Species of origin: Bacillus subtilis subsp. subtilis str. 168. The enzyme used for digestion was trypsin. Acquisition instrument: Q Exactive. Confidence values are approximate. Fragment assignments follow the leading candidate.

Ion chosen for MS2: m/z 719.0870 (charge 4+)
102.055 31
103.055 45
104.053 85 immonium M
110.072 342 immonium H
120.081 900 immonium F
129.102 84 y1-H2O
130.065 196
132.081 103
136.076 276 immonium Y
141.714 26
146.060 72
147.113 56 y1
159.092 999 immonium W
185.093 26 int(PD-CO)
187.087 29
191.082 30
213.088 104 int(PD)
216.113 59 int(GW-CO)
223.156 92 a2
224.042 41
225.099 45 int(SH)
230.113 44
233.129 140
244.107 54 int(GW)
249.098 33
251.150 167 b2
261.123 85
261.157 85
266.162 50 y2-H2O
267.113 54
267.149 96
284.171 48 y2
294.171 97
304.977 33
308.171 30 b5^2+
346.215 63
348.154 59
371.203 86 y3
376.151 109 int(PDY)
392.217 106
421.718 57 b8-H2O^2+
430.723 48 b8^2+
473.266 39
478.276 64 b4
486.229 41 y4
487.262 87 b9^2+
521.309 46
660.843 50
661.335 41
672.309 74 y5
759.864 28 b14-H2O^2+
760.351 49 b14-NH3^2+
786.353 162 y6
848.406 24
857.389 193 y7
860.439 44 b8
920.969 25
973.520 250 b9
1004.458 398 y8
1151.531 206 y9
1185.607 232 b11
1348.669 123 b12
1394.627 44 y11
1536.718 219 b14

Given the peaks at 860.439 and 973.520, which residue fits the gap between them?
They sit 113.081 apart, and that matches leucine or isoleucine (L/I) (residue mass 113.084).

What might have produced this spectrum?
{"HLLNHTSGLPDYMGWFFANWDSHK": "confident"}

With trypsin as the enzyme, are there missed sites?
No missed sites.